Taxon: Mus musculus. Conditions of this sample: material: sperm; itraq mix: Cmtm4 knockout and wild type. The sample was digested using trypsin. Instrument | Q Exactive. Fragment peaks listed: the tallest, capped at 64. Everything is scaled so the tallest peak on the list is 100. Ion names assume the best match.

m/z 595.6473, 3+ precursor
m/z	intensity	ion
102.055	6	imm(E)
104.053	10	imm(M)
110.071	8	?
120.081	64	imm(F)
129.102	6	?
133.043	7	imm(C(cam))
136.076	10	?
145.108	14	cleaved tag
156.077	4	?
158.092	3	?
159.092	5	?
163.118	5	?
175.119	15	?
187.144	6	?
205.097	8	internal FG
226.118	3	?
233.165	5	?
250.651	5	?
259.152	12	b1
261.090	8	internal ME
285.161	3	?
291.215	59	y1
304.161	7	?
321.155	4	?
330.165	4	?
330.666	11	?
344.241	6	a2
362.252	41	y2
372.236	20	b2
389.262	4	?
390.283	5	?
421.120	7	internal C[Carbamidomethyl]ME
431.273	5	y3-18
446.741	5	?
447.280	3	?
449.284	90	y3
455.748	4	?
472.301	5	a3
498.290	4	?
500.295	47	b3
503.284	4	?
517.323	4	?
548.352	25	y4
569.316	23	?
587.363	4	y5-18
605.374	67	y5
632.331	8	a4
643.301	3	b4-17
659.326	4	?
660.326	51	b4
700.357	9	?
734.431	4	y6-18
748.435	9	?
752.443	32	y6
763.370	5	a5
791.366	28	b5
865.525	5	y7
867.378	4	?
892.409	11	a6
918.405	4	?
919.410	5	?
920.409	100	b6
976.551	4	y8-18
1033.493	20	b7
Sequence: [iTRAQ4plex]-NIQC[Carbamidomethyl]MEIFGVSAK[iTRAQ4plex] [0.99]
PTMs: an iTRAQ 4-plex tag on the N-terminus, carbamidomethylation on C4 and an iTRAQ 4-plex tag on K13
Formula: C72[13C]6H129N19[15N]2O22S2
Theoretical neutral mass: 1783.9204 Da
Bond coverage: 12 of 12
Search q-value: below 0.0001
Residues the ladder does not order: none